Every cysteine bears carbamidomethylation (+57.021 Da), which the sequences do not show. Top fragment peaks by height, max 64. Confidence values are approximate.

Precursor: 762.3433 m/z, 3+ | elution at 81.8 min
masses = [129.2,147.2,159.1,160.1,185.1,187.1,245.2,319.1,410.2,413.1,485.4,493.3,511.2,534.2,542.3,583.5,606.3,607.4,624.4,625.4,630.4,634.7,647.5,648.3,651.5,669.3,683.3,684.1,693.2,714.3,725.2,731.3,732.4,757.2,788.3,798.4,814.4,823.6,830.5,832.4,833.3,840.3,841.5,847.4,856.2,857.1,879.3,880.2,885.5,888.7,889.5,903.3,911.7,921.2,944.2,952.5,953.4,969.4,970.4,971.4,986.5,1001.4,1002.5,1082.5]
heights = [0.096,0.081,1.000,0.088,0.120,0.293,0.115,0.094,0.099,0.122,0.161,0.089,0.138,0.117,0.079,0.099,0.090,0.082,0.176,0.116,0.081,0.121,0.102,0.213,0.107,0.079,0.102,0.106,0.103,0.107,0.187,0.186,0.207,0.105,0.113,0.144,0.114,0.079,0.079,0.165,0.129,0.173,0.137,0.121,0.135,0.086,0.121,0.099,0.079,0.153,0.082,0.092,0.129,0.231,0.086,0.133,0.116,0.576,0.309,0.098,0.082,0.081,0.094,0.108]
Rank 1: SANHTLTDELTTATT[+79.9663]NTNGDK [unlikely, 35%]; or SANHTLTDELT[+79.9663]TATTNTNGDK [unlikely, 25%]; or SANHTLTDELTT[+79.9663]ATTNTNGDK [unlikely, 15%]; or SANHTLTDELTTAT[+79.9663]TNTNGDK [unlikely, 15%]
Too few site-determining ions to place the modification firmly.
Protein: GTP-binding protein RHO5 (RHO5, P53879)
Species: Saccharomyces cerevisiae
Observed mass: 2284.008 Da
Ions assigned under the best match: b2 (159.1) | b9 (969.4) | b9 iso1 (970.4) | y6 (648.3) | y7-H3PO4 (731.3) | b6 (624.4) | b8 (840.3) | y8-H3PO4 (832.4) | b9^2 (485.4) | b5 (511.2) | y5 (534.2) | a3 or y2-NH3 (245.2) | b10 (1082.5) | b4 (410.2) | y3 (319.1) | b6-H2O (606.3) | y1 (147.2) | y9 (1001.4) | b13-H2O^2 (669.3)

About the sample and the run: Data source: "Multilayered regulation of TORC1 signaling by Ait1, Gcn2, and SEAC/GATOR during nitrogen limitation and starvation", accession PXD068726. In terms of species, the sample is from Saccharomyces cerevisiae. Cleaved with trypsin. Run on Orbitrap Fusion Lumos. Fragment masses are of low resolution, good to about 0.5 m/z.